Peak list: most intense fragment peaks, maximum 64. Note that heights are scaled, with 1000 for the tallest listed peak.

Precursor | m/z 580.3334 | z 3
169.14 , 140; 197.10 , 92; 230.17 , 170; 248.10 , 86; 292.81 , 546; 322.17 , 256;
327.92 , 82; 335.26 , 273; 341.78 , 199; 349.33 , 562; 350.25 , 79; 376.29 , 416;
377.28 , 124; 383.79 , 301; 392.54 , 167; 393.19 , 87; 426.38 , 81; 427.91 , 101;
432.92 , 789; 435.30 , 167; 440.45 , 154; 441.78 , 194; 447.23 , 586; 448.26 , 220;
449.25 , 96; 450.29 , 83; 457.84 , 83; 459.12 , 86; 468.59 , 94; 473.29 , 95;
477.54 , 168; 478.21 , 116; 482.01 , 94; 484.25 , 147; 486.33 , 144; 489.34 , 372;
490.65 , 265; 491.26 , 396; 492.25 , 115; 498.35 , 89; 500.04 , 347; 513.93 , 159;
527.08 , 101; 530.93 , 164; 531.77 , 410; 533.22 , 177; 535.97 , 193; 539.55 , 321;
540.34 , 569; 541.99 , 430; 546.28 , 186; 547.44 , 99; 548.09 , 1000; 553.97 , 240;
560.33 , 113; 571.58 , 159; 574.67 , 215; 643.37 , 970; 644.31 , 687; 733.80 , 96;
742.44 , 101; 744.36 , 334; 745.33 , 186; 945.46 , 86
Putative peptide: (tmt)-RES(ph)ISLTPVAK(tmt)
Probability: 0.98
Modified residues: a TMT 6/10/11-plex tag on the N-terminus, phosphorylation on S3 and a TMT 6/10/11-plex tag on K11
Formula: C68[13C]8H134N17[15N]2O24P
Error: -0.7 ppm
Explained intensity: 41%
Cleavages seen: 7 of 10
Protein: Sodium/nucleoside cotransporter 1 (SLC28A1, O00337)
Position in protein: 9-19
Species: Homo sapiens
Neutral mass: 1737.978 Da
Residues whose order the peaks leave open: R1-S3, I4-S5
Peak annotations: 292.81: b3-H3PO4++, 322.17: y4++, 341.78: b3++, 349.33: b4-H3PO4++, 376.29: y1, 377.28: y1 13C, 441.78: b5++, 447.23: y2, 448.26: y2 13C, 489.34: b6-H2O++, 500.04: b7-H3PO4++, 546.28: y3, 548.09: precursor-H3PO4+++, 643.37: y4, 744.36: y5, 745.33: y5 13C

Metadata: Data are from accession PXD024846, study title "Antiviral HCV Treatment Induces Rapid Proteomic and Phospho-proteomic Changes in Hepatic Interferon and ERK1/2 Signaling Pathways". Derived from Homo sapiens. Sample conditions: material: liver biopsy; clinical group: chronic hepatitis C virus infection; treatment: before and after direct-acting antiviral therapy mixed in TMT plex. Instrument used: Orbitrap Fusion. Fragments were measured at unit resolution, so match them within 0.5 m/z.